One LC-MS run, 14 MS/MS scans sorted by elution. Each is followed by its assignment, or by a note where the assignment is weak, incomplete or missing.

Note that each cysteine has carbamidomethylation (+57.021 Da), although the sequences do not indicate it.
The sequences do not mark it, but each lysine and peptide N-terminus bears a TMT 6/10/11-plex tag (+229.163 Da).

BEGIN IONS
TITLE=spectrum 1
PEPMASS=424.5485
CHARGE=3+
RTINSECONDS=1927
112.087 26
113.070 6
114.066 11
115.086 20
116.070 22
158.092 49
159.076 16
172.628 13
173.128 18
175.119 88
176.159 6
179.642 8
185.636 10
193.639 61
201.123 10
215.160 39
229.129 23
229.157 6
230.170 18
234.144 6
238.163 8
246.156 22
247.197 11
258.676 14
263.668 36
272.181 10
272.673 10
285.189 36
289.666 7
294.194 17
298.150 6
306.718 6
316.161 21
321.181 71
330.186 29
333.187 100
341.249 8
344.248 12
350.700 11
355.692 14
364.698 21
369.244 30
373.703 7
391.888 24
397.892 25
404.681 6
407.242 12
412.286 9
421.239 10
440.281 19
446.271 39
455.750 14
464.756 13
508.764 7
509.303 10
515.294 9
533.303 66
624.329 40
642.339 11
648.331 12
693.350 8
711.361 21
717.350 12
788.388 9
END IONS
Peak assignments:
175.119  y1
246.156  y2
333.187  y3
446.271  y4
533.303  y5
648.331  y6
193.639  b1(2+)
229.157  b2(2+)
158.092  y1-NH3
229.129  y2-NH3
316.161  y3-NH3
515.294  y5-H2O
717.350  y7-H3PO4
788.388  y8-H3PO4
440.281  b2-NH3
263.668  b3-H3PO4(2+)
321.181  b4-H3PO4(2+)
364.698  b5-H3PO4(2+)
404.681  b5-H2O(2+)
421.239  b6-H3PO4(2+)
464.756  b7-H3PO4(2+)
391.888  precursor-H3PO4(3+)
159.076  int(SA)
173.128  int(SL-CO)
201.123  int(SL)
112.087  immonium R-NH3
230.170  whole tag
Leading candidate: RAS[Phospho]DSLSAR - 99%
Mass error: +0.2 ppm

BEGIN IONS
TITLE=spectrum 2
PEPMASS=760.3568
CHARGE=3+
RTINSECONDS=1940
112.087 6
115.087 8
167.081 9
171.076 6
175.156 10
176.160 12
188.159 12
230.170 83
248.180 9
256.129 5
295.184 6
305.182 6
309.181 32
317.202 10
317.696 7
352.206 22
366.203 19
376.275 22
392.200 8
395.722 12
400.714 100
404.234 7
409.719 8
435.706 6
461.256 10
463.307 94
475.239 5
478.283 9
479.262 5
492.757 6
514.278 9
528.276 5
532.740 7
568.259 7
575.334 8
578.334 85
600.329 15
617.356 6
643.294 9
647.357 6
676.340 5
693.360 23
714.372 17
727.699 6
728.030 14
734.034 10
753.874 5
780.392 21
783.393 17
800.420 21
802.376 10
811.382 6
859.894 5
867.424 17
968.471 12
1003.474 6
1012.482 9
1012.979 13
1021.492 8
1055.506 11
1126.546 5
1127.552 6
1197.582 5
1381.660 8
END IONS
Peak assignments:
376.275  y1
463.307  y2
578.334  y3
693.360  y4
780.392  y5
867.424  y6
317.202  b1
404.234  b2
461.256  b3
617.356  b4
309.181  b4(2+)
366.203  b5(2+)
409.719  b6(2+)
676.340  y4-NH3
600.329  b4-NH3
714.372  b5-NH3
800.420  b6-H2O
400.714  b6-H2O(2+)
492.757  b8-H2O(2+)
528.276  b9-H2O(2+)
802.376  b15-H3PO4(2+)
859.894  b16-H3PO4(2+)
727.699  precursor-H3PO4(3+)
256.129  int(PSA)
112.087  immonium R-NH3
230.170  whole tag
728.030  precursor-H3PO4(3+) 13C
Leading candidate: SSGRNSPSAAST[Phospho]SSN[Deamidated]DSK - 90%
Mass error: +0.2 ppm

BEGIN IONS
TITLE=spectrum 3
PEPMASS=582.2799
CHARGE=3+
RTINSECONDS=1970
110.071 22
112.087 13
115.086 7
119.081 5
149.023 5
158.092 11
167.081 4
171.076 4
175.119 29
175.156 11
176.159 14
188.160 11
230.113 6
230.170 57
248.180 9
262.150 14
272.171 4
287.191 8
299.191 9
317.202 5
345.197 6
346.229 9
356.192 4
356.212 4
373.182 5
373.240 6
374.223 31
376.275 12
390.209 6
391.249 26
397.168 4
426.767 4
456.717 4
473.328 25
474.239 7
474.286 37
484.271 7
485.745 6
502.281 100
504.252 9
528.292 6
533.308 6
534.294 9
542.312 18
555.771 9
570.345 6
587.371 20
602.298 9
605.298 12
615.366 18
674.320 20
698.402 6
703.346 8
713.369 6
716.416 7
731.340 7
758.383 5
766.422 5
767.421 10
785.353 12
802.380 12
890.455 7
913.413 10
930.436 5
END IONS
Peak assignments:
175.119  y1
262.150  y2
390.209  y3
504.252  y4
605.298  y5
287.191  b1
374.223  b2
502.281  b3
615.366  b4
716.416  b5
158.092  y1-NH3
373.182  y3-NH3
674.320  y6-H3PO4
802.380  y7-H3PO4
930.436  y8-H3PO4
356.212  b2-H2O
484.271  b3-H2O
698.402  b5-H2O
346.229  a2
474.286  a3
587.371  a4
230.113  int(TQ)
112.087  immonium R-NH3
230.170  whole tag
Leading candidate: GSQITQQS[Phospho]TNQSR with an M+1 precursor - 95%

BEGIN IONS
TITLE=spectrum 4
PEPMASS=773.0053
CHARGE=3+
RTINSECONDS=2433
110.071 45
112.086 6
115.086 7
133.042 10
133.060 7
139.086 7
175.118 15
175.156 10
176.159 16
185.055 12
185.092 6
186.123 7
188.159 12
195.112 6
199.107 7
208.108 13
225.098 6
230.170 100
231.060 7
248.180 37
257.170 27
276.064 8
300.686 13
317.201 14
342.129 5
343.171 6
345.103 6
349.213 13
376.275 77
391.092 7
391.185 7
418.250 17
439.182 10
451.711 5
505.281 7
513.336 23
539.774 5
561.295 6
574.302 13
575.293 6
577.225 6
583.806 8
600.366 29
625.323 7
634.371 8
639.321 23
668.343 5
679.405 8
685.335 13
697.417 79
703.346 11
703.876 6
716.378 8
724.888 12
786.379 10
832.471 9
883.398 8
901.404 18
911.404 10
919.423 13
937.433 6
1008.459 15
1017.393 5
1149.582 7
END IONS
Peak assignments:
376.275  y1
513.336  y2
257.170  y2(2+)
600.366  y3
300.686  y3(2+)
697.417  y4
349.213  y4(2+)
317.201  b1
418.250  b2
505.281  b3
1017.393  b7
679.405  y4-H2O
574.302  b4-H3PO4
703.346  b5-H3PO4
919.423  b7-H3PO4
185.092  int(PS)
225.098  int(SH)
231.060  int(N[Deamidated]D)
276.064  int(DC)
345.103  int(N[Deamidated]DN)
391.092  int(DCN[Deamidated])
110.071  immonium H
133.042  immonium C(cam)
230.170  whole tag
Leading candidate: STSS[Phospho]ETDCN[Deamidated]DNVPSHK - 40% / STSS[Phospho]ETDCNDN[Deamidated]VPSHK - 20% / STSS[Phospho]ETDCNDNVPSHK with an M+1 precursor - 20%
The extra dalton could be deamidation or an isotope peak.

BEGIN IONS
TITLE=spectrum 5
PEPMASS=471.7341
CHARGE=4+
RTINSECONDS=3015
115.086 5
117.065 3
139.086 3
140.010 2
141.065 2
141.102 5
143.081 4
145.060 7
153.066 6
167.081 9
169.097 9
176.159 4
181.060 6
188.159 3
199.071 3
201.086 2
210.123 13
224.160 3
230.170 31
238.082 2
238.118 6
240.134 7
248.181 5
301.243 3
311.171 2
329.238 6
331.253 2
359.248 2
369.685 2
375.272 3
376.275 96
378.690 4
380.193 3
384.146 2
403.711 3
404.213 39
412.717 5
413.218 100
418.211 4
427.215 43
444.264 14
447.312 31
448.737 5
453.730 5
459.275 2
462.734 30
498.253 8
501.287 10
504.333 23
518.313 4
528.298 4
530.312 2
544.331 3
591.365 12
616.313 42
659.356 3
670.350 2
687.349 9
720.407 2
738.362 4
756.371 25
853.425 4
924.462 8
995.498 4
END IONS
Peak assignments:
376.275  y1
447.312  y2
224.160  y2(2+)
504.333  y3
591.365  y4
720.407  y5
329.238  b1
444.264  b2
501.287  b3
616.313  b4
687.349  b5
359.248  y1-NH3
756.371  b6-H3PO4
853.425  b7-H3PO4
924.462  b8-H3PO4
995.498  b9-H3PO4
301.243  a1
659.356  a5
115.086  int(AA-CO)
117.065  int(SG-CO)
141.102  int(PA-CO)
143.081  int(AA)
145.060  int(SG)
169.097  int(PA)
201.086  int(AE)
240.134  int(PAA)
311.171  int(PAAA)
230.170  whole tag
Leading candidate: VN[Deamidated]GDAS[Phospho]PAAAESGAK - 65%

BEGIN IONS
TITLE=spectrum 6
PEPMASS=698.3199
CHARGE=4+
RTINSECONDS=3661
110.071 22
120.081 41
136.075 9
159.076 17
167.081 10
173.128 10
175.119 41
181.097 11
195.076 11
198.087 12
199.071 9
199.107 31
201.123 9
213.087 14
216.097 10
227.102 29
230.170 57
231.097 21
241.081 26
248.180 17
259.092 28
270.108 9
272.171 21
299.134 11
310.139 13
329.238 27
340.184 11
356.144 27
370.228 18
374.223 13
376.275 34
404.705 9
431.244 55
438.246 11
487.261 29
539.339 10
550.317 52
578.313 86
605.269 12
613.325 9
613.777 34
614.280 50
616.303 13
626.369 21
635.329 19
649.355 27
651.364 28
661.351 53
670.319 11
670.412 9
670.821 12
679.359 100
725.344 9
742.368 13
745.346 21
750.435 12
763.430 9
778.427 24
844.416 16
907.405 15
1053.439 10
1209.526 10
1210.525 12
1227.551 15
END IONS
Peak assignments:
175.119  y1
374.223  b2
431.244  b3
578.313  b4
679.359  b5
778.427  b6
370.228  y3-H2O
742.368  y9-H3PO4
613.777  y13-H3PO4(2+)
670.319  y14-H3PO4(2+)
661.351  b5-H2O
550.317  a4
651.364  a5
750.435  a6
198.087  int(TGG-H2O)
216.097  int(TGG)
340.184  int(ELP)
356.144  int(PEE)
120.081  immonium F
230.170  whole tag
614.280  y13-H3PO4(2+) 13C
670.821  y14-H3PO4(2+) 13C
Leading candidate: GSGFTVTGGTEELPEEEGGGGS[Phospho]GGRR with an M+1 precursor - 90%

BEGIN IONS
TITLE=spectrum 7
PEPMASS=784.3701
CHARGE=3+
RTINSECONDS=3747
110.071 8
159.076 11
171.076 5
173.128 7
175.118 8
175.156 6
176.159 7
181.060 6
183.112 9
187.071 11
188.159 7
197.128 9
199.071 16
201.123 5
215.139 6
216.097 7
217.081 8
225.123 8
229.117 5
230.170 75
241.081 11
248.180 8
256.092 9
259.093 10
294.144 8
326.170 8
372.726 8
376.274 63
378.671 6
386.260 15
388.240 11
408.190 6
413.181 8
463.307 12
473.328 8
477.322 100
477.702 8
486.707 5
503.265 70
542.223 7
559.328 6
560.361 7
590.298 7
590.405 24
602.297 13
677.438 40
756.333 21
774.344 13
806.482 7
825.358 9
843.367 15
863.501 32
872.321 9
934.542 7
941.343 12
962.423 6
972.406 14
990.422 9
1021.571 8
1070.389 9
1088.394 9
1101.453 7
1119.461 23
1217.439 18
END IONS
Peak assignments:
376.274  y1
477.322  y2
590.405  y3
677.438  y4
806.482  y5
863.501  y6
934.542  y7
1021.571  y8
388.240  b2
503.265  b3
872.321  b6
1088.394  b8
1217.439  b9
774.344  b6-H3PO4
941.343  b7-H2O
990.422  b8-H3PO4
1070.389  b8-H2O
1119.461  b9-H3PO4
159.076  int(SA)
173.128  int(LS-CO)
183.112  int(LS-H2O)
187.071  int(GE)
197.128  int(IT-H2O)
199.071  int(TN[Deamidated]-H2O)
201.123  int(LS)
215.139  int(IT)
216.097  int(SAG)
217.081  int(TN[Deamidated])
241.081  int(EE-H2O)
259.093  int(EE)
230.170  whole tag
Leading candidate: GTN[Deamidated]S[Phospho]SDSEELSAGESITK - 90%
Mass error: +2.3 ppm

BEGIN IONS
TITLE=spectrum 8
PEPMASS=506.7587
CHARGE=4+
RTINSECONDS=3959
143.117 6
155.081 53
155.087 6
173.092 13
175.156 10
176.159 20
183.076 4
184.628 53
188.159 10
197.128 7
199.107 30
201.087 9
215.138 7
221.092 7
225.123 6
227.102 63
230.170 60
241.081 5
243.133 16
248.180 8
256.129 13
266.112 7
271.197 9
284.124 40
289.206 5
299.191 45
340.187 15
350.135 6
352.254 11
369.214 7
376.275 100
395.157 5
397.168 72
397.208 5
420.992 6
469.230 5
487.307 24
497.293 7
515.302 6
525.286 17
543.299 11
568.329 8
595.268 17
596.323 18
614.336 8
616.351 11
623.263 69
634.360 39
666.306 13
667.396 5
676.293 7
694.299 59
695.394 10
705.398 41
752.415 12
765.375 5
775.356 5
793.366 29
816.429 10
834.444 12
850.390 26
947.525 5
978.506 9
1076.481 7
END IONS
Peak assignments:
376.275  y1
634.360  y3
705.398  y4
834.444  y5
947.525  y6
397.168  b1
623.263  b3
694.299  b4
793.366  b5
850.390  b6
1076.481  b8
487.307  y2-H2O
616.351  y3-H2O
816.429  y5-H2O
525.286  b3-H3PO4
596.323  b4-H3PO4
676.293  b4-H2O
695.394  b5-H3PO4
775.356  b5-H2O
752.415  b6-H3PO4
978.506  b8-H3PO4
595.268  a3
666.306  a4
765.375  a5
155.081  int(GP)
173.092  int(EA-CO)
183.076  int(EA-H2O)
199.107  int(PE-CO)
201.087  int(EA)
215.138  int(EL-CO)
225.123  int(EL-H2O)
227.102  int(PE)
243.133  int(EL)
266.112  int(GPE-H2O)
284.124  int(GPE)
340.187  int(PEL)
397.208  int(PEAV)
469.230  int(PELE)
230.170  whole tag
Leading candidate: S[Phospho]PEAVGPELEAEEK with an M+1 precursor - 99%

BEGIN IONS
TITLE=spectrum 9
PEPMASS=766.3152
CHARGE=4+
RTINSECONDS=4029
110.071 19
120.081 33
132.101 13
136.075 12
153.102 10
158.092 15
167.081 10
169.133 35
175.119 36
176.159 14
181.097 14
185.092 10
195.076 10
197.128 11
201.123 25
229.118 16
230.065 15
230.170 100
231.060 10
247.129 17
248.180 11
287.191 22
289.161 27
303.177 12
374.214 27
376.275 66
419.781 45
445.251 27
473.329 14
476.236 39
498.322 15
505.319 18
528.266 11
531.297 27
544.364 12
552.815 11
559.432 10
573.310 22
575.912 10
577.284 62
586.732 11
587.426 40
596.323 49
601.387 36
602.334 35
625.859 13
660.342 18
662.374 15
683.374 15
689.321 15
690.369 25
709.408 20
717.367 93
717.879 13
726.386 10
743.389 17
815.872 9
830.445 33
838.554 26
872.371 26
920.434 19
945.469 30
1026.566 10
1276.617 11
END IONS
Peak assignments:
376.275  y1
505.319  y2
709.408  y4
476.236  b2
577.284  b3
690.369  b4
662.374  a4
110.071  immonium H
120.081  immonium F
230.170  whole tag
Leading candidate: MDTIQEDPS[Phospho]TDS[Phospho]HM[Oxidation]DEDGFEK with an M+1 precursor - 35% / MDTIQEDPS[Phospho]T[Phospho]DSHM[Oxidation]DEDGFEK with an M+1 precursor - 20% / MDTIQEDPST[Phospho]DS[Phospho]HM[Oxidation]DEDGFEK with an M+1 precursor - 15%
The peaks do not settle the modification site.

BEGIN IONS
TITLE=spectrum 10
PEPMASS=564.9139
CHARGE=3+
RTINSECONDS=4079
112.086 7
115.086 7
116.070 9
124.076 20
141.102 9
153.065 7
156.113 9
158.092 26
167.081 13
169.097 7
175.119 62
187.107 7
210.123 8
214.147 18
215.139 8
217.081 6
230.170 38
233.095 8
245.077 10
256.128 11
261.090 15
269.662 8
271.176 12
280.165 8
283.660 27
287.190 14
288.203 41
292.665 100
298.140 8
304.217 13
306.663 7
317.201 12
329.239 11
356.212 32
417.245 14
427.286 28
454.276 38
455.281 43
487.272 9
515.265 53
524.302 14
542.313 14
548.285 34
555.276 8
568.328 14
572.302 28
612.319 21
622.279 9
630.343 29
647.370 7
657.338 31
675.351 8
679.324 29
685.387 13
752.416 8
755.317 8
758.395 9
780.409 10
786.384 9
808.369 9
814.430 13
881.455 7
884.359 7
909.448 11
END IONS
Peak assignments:
175.119  y1
288.203  y2
417.245  y3
548.285  y4
679.324  y5
808.369  y6
287.190  b1
755.317  b5
884.359  b6
158.092  y1-NH3
271.176  y2-NH3
356.212  b2-H3PO4
455.281  b3-H3PO4
542.313  b4-H3PO4
622.279  b4-H2O
657.338  b5-H3PO4
786.384  b6-H3PO4
112.086  immonium R-NH3
230.170  whole tag
Leading candidate: GS[Phospho]VSDEEMMELR with an M+1 precursor - 99%

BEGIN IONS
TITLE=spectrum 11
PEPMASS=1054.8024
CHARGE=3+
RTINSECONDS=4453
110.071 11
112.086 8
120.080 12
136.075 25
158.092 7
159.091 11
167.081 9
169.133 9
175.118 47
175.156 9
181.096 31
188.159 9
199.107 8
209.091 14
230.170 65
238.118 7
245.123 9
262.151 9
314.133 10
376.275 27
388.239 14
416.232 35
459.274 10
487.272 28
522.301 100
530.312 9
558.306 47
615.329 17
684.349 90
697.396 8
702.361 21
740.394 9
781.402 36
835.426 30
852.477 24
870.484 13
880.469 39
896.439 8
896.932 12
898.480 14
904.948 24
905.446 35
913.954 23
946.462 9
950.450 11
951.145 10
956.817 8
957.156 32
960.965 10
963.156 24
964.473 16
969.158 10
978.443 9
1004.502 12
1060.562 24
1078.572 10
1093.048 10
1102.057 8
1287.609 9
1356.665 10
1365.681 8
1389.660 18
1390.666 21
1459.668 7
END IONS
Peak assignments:
175.118  y1
262.151  y2
522.301  y4
835.426  y7
964.473  y8
1389.660  y12
416.232  b2
487.272  b3
558.306  b4
615.329  b5
978.443  b8
158.092  y1-NH3
245.123  y2-NH3
946.462  y8-H2O
904.948  y16-H3PO4(2+)
684.349  b6-H3PO4
781.402  b7-H3PO4
880.469  b8-H3PO4
388.239  a2
459.274  a3
530.312  a4
950.450  a8
181.096  int(PT-H2O)
199.107  int(PT)
314.133  int(PTD)
112.086  immonium R-NH3
120.080  immonium F
230.170  whole tag
905.446  y16-H3PO4(2+) 13C
1390.666  y12 13C
Leading candidate: GEAAGS[Phospho]PVPT[Phospho]PPRS[Phospho]PAQEEPTDFLSR - 40%

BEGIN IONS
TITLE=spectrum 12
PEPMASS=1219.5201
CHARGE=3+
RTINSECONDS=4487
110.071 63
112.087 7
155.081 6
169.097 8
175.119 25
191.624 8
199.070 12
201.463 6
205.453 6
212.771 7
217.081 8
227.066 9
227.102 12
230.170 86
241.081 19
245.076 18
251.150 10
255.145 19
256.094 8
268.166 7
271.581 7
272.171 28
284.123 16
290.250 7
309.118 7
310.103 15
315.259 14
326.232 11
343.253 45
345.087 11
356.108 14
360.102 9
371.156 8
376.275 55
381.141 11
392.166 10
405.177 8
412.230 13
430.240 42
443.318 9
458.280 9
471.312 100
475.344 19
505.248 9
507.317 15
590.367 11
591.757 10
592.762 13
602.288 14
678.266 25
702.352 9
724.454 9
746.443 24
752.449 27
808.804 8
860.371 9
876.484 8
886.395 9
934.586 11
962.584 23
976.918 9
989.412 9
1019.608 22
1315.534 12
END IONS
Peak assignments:
175.119  y1
272.171  y2
430.240  y4
602.288  y6
860.371  y8
989.412  y9
343.253  b1
471.312  b2
752.449  b5
962.584  b7
1019.608  b8
255.145  y2-NH3
412.230  y4-H2O
1315.534  y13-H3PO4
315.259  a1
443.318  a2
724.454  a5
934.586  a7
268.166  int(PLG)
284.123  int(GPE)
371.156  int(DGTP)
112.087  immonium R-NH3
230.170  whole tag
Leading candidate: LQPPSPLGPEGS[Phospho]VEESEAEAS[Phospho]GEEEEGDGTPR with an M+1 precursor - 45% / LQPPSPLGPEGSVEES[Phospho]EAEAS[Phospho]GEEEEGDGTPR with an M+1 precursor - 35% / LQPPSPLGPEGS[Phospho]VEES[Phospho]EAEASGEEEEGDGTPR with an M+1 precursor - 10%
The peaks do not settle the modification site.

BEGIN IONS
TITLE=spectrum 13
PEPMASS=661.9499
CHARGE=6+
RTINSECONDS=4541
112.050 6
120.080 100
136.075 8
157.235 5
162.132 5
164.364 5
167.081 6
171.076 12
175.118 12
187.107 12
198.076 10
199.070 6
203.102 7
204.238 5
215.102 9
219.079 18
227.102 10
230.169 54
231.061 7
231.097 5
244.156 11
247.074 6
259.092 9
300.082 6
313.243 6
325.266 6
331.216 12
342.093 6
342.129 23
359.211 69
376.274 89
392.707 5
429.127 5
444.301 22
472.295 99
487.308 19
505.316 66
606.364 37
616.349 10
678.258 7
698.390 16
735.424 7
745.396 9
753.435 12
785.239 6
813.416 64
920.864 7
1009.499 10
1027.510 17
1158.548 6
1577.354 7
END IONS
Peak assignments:
376.274  y1
505.316  y2
606.364  y3
753.435  y4
359.211  b1
472.295  b2
698.390  b4
813.416  b5
1027.510  b7
1158.548  b8
487.308  y2-H2O
244.156  y2-H2O(2+)
735.424  y4-H2O
1009.499  b7-H2O
331.216  a1
444.301  a2
187.107  int(DV-CO)
203.102  int(TE-CO)
215.102  int(DV)
219.079  int(DM-CO)
227.102  int(PE)
231.097  int(TE)
247.074  int(DM)
259.092  int(EE)
342.129  int(PED)
616.349  int(EEK)
120.080  immonium F
230.169  whole tag
Leading candidate: EIPEDVDMEEEKES[Phospho]EDS[Phospho]DEENDFTEK with an M+2 precursor - 80% / EIPEDVDMEEEKES[Phospho]EDS[Phospho]DEEN[Deamidated]DFTEK with an M+1 precursor - 10%
The extra dalton could be deamidation or an isotope peak.

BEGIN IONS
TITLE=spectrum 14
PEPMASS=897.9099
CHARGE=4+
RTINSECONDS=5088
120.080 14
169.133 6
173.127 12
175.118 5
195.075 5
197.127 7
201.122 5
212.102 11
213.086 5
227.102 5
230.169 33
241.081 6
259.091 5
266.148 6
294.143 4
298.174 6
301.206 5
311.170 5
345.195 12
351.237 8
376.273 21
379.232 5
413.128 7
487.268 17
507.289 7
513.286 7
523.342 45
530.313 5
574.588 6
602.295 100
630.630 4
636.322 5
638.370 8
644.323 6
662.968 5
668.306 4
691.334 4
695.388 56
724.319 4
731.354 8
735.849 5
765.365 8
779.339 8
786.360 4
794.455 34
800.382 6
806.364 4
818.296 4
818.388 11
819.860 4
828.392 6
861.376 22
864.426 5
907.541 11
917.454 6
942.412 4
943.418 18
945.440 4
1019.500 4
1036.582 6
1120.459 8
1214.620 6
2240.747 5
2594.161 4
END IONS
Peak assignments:
376.273  y1
523.342  y2
638.370  y3
695.388  y4
794.455  y5
907.541  y6
1036.582  y7
301.206  b1
487.268  b3
602.295  b4
828.392  b6
943.418  b7
169.133  int(PV-CO)
173.127  int(SI-CO)
197.127  int(PV)
201.122  int(SI)
213.086  int(DP)
227.102  int(PE)
241.081  int(EE-H2O)
259.091  int(EE)
120.080  immonium F
230.169  whole tag
Leading candidate: AADDPEN[Deamidated]GERES[Phospho]HT[Phospho]PVSIQEEIVGDFK - 90%
Mass error: -0.2 ppm

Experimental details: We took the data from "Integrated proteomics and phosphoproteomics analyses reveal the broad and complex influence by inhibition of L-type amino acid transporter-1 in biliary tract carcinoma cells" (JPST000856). The sample was prepared from Homo sapiens. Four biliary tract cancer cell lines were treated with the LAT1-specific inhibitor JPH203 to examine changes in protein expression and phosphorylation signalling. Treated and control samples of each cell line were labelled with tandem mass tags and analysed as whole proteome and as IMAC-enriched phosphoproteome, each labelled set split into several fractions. Sample details: strain: KKU-213; material: biliary tract cancer cells; extract: IMAC phosphopeptide enrichment. The protein sample was treated with trypsin for digestion. MS instrument: Q Exactive.